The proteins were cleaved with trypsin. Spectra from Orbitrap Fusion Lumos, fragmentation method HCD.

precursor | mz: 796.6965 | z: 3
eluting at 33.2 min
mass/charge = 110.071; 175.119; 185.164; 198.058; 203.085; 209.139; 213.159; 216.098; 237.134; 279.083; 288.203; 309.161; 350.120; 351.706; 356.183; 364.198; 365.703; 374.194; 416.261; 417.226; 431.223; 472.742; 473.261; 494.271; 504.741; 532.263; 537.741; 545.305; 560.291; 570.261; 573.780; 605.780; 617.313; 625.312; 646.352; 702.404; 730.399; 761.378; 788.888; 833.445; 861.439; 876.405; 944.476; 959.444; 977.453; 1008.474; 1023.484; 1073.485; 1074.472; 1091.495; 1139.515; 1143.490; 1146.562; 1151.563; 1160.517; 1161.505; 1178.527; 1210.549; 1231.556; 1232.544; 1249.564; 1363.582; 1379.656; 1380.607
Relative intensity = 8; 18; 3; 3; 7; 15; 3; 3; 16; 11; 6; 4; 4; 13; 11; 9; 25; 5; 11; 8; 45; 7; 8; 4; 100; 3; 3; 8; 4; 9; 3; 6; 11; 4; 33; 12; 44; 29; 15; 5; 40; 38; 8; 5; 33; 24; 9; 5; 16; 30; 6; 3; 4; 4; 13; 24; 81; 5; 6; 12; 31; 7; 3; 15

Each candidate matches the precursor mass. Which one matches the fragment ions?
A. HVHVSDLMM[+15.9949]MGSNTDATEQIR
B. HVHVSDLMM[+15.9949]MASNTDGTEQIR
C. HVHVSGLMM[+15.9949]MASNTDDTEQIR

Candidate C. Matched b and y fragment ions: 9 for A, 9 for B and 28 for C.

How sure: 99%
Matched peaks:
b9++: 504.741
y10+: 1178.527
b8++: 431.223
b7+: 730.399
b8+: 861.439
y7+: 876.405
y8+: 977.453
y5+: 646.352
y11+: 1249.564
y9+: 1091.495
y6+: 761.378
b7++: 365.703
y10-NH3+: 1161.505
b9+: 1008.474
y1+: 175.119
b2+: 237.134
y9-NH3+: 1074.472
y12+: 1380.607
a2+: 209.139
y10-H2O+: 1160.517
y11-NH3+: 1232.544
a7+: 702.404
b6+: 617.313
internal MM[+15.9949]: 279.083
y3+: 416.261
b3-H2O+: 356.183
b10++: 570.261
y4+: 545.305
immonium H: 110.071
b9-CH4SO+: 944.476
b4+: 473.261
internal MA: 203.085
y12-NH3+: 1363.582
y11-H2O+: 1231.556
y2+: 288.203
b11++: 605.780
b10+: 1139.515
y9-H2O+: 1073.485
b11+: 1210.549
a8+: 833.445
y8-H2O+: 959.444
b3+: 374.194
internal M[+15.9949]MA: 350.120
b5+: 560.291
b6++: 309.161
internal NT: 216.098
y9-NH3++: 537.741